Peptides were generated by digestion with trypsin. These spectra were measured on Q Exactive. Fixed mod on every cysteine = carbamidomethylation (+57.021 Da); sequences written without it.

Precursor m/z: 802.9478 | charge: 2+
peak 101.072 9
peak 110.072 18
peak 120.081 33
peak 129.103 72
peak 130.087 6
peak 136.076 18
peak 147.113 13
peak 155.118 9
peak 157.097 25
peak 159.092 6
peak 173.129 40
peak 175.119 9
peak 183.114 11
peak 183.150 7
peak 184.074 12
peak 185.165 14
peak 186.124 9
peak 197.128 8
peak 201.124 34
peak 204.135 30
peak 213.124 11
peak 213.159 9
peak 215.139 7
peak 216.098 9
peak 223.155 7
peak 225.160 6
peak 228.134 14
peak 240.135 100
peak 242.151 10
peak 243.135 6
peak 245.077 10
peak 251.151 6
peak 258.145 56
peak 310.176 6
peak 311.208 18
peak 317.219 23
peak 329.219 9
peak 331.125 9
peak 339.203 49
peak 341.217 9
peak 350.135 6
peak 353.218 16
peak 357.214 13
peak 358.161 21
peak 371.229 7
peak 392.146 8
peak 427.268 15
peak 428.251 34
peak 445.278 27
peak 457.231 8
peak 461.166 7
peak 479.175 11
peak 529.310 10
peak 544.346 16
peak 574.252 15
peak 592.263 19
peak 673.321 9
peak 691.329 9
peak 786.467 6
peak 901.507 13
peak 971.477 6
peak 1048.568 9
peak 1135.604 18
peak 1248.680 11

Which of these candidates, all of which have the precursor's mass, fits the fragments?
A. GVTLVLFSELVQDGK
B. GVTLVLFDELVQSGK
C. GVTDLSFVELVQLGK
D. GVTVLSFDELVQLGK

(D)
A count of matched b and y ions gives 6 for A, 6 for B, 8 for C and 13 for D.

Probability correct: 0.99
Ions assigned: 101.072 (immonium Q); 120.081 (immonium F); 129.103 (a2+); 130.087 (y1-NH3+); 147.113 (y1+); 157.097 (b2+); 173.129 (int(VT-CO)); 183.114 (int(VT-H2O)); 185.165 (int(VL-CO)); 186.124 (y2-H2O+); 201.124 (int(VT)); 204.135 (y2+); 213.159 (int(VL)); 215.139 (int(EL-CO)); 228.134 (int(VQ)); 240.135 (b3-H2O+); 242.151 (int(QL)); 243.135 (int(EL)); 245.077 (int(DE)); 258.145 (b3+); 317.219 (y3+); 329.219 (a4+); 339.203 (b4-H2O+); 341.217 (int(LVQ)); 350.135 (int(SFD)); 357.214 (b4+); 358.161 (int(DEL)); 392.146 (int(FDE)); 427.268 (y4-H2O+); 428.251 (y4-NH3+); 445.278 (y4+); 457.231 (int(DELV)); 479.175 (int(SFDE)); 544.346 (y5+); 786.467 (y7+); 901.507 (y8+); 1048.568 (y9+); 1135.604 (y10+); 1248.680 (y11+)